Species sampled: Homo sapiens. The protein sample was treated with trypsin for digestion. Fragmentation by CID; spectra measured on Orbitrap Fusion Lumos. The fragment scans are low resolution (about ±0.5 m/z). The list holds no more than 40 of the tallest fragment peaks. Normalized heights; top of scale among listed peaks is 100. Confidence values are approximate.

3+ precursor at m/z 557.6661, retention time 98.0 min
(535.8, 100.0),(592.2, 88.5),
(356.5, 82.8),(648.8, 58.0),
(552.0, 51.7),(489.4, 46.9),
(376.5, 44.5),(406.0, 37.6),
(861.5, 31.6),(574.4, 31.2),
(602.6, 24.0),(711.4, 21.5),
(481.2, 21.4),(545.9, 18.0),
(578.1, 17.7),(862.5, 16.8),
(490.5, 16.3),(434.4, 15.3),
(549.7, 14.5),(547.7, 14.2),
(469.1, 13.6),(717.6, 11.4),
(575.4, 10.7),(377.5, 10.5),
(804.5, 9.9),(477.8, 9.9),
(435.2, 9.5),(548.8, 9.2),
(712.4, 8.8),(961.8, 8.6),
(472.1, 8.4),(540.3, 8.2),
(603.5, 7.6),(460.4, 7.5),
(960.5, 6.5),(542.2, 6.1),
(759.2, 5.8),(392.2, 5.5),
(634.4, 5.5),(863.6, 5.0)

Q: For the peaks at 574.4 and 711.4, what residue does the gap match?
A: The gap amounts to 137.0; the matching residue is histidine (H) at residue mass 137.1.

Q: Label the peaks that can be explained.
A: {"y1": 376.5, "y2": 489.4, "y3": 602.6, "y4": 717.6, "y5": 804.5, "y6": 861.5, "y7": 960.5, "y7²⁺": 481.2, "y8²⁺": 549.7, "b4": 574.4, "b5": 711.4, "b5²⁺": 356.5, "b6²⁺": 406.0, "b7²⁺": 434.4, "b8²⁺": 477.8, "b9²⁺": 535.8, "b10²⁺": 592.2, "b11²⁺": 648.8, "b8-H2O²⁺": 469.1, "precursor-H2O³⁺": 552.0, "y1 13C": 377.5, "y2 13C": 490.5, "b4 13C": 575.4, "y3 13C": 603.5, "b5 13C": 712.4, "y6 13C": 862.5}

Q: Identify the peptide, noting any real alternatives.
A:
1. [TMT6plex]-GSSLHVGSDLLK[TMT6plex], probability 0.99